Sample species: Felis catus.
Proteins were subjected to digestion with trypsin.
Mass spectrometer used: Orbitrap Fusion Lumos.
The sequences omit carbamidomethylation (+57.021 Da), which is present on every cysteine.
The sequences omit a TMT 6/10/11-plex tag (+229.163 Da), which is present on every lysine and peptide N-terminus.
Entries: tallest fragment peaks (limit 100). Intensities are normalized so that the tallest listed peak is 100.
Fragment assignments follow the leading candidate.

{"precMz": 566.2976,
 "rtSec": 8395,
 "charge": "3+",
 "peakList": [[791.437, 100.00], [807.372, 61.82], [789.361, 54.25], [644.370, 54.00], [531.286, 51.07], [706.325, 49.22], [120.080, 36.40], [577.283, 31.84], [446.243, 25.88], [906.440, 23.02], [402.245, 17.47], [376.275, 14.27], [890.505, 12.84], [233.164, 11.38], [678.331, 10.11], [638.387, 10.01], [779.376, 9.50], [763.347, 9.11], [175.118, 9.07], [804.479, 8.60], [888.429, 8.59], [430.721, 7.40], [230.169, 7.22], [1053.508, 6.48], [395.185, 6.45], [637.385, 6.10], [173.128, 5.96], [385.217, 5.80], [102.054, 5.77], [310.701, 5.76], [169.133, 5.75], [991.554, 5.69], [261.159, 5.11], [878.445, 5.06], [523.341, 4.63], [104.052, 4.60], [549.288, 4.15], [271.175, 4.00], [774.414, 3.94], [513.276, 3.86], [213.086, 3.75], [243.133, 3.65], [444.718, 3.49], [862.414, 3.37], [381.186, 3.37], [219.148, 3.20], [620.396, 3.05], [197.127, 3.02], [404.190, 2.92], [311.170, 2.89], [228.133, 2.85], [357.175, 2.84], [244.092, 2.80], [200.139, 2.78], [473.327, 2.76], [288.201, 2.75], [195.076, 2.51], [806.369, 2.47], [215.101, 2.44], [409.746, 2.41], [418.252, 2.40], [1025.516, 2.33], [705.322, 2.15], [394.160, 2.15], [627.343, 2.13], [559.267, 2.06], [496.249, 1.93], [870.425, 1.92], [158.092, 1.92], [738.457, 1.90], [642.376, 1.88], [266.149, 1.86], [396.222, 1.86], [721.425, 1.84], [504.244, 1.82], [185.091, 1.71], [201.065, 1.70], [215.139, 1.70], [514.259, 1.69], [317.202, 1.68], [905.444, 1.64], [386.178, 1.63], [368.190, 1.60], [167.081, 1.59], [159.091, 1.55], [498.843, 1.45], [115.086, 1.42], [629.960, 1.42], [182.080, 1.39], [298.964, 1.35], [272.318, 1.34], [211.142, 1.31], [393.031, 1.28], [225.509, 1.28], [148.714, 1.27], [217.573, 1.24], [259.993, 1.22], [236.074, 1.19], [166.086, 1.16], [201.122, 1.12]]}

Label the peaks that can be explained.
mz,ion
175.12,y1
288.20,y2
402.25,y3
531.29,y4
266.15,y4^2
644.37,y5
791.44,y6
396.22,y6^2
890.51,y7
991.55,y8
317.20,b1
446.24,b2
577.28,b3
706.33,b4
807.37,b5
906.44,b6
1053.51,b7
158.09,y1-NH3
271.18,y2-NH3
385.22,y3-NH3
513.28,y4-H2O
514.26,y4-NH3
627.34,y5-NH3
774.41,y6-NH3
559.27,b3-H2O
789.36,b5-H2O
888.43,b6-H2O
418.25,a2
549.29,a3
678.33,a4
779.38,a5
878.45,a6
1025.52,a7
173.13,int TV-CO
200.14,int NL-CO
201.12,int TV
215.14,int LE-CO
228.13,int NL
233.16,int FL-CO
243.13,int LE
244.09,int EN
261.16,int FL
357.18,int LEN
504.24,int FLEN
102.05,immonium E
104.05,immonium M
120.08,immonium F
230.17,cleaved tag

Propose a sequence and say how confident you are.
SEMETVFLENLR
Confidence: 99%

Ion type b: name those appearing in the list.
b1, b2, b3, b4, b5, b6 and b7.

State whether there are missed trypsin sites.
Missed cleavages: none.